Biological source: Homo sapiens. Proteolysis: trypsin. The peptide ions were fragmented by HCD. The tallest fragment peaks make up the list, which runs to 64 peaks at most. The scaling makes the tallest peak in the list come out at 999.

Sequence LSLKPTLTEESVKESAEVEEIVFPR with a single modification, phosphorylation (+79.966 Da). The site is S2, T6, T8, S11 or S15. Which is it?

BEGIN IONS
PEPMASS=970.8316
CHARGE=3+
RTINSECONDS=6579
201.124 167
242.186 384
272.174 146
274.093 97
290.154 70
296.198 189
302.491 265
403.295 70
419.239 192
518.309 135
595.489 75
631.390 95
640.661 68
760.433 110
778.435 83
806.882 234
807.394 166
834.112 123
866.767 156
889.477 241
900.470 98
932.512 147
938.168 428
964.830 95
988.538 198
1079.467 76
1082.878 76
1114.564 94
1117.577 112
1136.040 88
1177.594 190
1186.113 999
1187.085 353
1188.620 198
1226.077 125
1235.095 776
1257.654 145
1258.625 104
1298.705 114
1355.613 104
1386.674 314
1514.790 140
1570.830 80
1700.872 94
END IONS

A fit to y13++ at 806.882, b12+ at 1298.705 and y11+ at 1355.613 is obtained with S15 and not with S11. For y13++ at 806.882, b12+ at 1298.705 and y11+ at 1355.613, S15 gives a match and placement on T8 gives none. The fragment evidence, y13++ at 806.882, b12+ at 1298.705 and y11+ at 1355.613, agrees with S15 but not with T6. The site is S15, and the peptide is written LSLKPTLTEESVKES[Phospho]AEVEEIVFPR.

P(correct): 0.99
Fragment ions: y21-H3PO4++ = 1186.113; y21++ = 1235.095; p-H3PO4+++ = 938.168; internal-LK = 242.186; y12-H3PO4+ = 1386.674; y7+ = 889.477; y13++ = 806.882; y8+ = 988.538; y10+ = 1188.620; y3+ = 419.239; b3-H2O+ = 296.198; b2+ = 201.124; y2+ = 272.174; y11-H3PO4+ = 1257.654; y13-H3PO4+ = 1514.790; y4+ = 518.309; y21-H2O++ = 1226.077; b12+ = 1298.705; y9+ = 1117.577; y6+ = 760.433; y11+ = 1355.613; p-H2O+++ = 964.830; y5+ = 631.390; y15-H3PO4+ = 1700.872; y19++ = 1136.040; b14++ = 778.435